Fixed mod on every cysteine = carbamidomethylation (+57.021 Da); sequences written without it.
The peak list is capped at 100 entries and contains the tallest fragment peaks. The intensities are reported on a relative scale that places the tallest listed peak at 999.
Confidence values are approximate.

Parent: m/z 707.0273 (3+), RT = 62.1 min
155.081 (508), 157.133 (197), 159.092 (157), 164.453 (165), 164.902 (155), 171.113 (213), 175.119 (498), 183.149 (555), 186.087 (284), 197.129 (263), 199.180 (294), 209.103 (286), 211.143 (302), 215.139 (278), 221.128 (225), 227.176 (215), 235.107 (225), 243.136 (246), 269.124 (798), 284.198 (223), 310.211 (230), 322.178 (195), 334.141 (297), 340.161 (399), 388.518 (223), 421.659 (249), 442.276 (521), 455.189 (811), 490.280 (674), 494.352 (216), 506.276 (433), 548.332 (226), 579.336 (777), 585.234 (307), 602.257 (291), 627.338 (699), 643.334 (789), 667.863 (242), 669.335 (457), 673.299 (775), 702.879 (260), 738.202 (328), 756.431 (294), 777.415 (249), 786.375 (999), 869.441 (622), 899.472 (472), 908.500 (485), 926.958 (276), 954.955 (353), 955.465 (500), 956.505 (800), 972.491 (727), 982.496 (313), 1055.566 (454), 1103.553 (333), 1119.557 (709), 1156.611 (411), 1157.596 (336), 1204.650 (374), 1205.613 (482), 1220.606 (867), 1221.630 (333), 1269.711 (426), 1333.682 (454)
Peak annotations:
y1: 175.119
y4: 506.276
y5: 643.334
y8: 972.491
y9: 1119.557
y10: 1220.606
y11: 1333.682
y15++: 869.441
y17++: 954.955
y18+++: 669.335
b2: 211.143
b8: 786.375
b9: 899.472
y4-CH4SO: 442.276
y5-CH4SO: 579.336
y8-CH4SO: 908.500
y8-NH3: 955.465
y9-CH4SO: 1055.566
y10-CH4SO: 1156.611
b10-H2O: 982.496
a2: 183.149
internal-PGN: 269.124
internal-ADF: 334.141
internal-PGNA: 340.161
internal-PGNAD: 455.189
internal-PGNADF: 602.257
First choice: IPGNADFALTFSELHALM[+15.9949]R
Reliability: firm, 99%
Chemical formula: C95H147N25O28S
Intensity explained: 53%
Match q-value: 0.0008
Precursor neutral mass: 2118.060 Da
Residues the ladder does not order: G3-N4, A5-A8, S12-L14, A16-M18

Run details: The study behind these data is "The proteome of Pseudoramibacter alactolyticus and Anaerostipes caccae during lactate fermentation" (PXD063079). The study covers Anaerostipes caccae and Pseudoramibacter alactolyticus. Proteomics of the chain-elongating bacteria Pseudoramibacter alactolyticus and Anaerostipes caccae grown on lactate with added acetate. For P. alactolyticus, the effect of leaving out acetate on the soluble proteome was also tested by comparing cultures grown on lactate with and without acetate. Sample conditions: material: cells; time: mid-exponential phase. Cleavage enzyme: trypsin. These are HCD spectra acquired on Q Exactive.